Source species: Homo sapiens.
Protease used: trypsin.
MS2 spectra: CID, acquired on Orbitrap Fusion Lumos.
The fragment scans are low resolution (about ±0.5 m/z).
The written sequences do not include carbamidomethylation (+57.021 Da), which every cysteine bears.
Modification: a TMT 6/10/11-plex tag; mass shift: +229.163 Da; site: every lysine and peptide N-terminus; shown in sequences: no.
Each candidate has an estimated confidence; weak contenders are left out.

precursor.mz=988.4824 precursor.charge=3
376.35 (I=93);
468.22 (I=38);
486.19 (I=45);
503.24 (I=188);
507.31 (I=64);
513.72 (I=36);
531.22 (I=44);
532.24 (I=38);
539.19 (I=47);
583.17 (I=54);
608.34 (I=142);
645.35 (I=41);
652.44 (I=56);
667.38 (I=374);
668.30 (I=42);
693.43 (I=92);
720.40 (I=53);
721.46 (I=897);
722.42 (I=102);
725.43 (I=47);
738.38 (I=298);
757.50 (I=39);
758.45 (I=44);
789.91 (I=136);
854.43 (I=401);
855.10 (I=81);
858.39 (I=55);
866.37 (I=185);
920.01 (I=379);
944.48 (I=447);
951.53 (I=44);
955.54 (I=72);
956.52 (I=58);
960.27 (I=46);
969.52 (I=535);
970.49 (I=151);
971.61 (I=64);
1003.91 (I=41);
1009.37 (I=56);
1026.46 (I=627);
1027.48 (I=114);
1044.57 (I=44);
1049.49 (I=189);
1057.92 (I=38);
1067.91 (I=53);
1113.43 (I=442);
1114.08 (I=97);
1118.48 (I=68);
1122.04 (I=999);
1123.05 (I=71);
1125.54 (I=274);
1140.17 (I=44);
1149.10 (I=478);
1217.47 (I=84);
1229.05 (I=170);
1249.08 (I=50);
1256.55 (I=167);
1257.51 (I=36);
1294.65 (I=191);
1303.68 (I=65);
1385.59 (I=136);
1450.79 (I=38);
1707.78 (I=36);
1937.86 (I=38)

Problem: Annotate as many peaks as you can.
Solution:
ion	m/z
y1	376.35
y2	507.31
y3	667.38
y4	738.38
y5	866.37
y6	1026.46
y6^2	513.72
y7	1125.54
y8	1256.55
y9	1385.59
y10^2	757.50
y17^2	1122.04
b4	608.34
b5	721.46
b8	1044.57
b11	1303.68
b11^2	652.44
b12	1450.79
b13^2	789.91
b14	1707.78
b14^2	854.43
b15^2	920.01
b16	1937.86
b16^2	969.52
b17^2	1049.49
b18^2	1113.43
b19^2	1149.10
b20^2	1229.05
b21^2	1294.65
y4-H2O	720.40
y6-NH3	1009.37
y14-H2O^2	951.53
b19-H2O^2	1140.17
a5 or y9^2	693.43
y3 isotope	668.30
b5 isotope	722.42
y6 isotope	1027.48
y8 isotope	1257.51

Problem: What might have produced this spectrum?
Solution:
1. HLGAIPPESGDFQEMVCQACMK | 0.99

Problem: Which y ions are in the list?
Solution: y1, y2, y3, y4, y5, y6, y7, y8, y9, y10 and y17.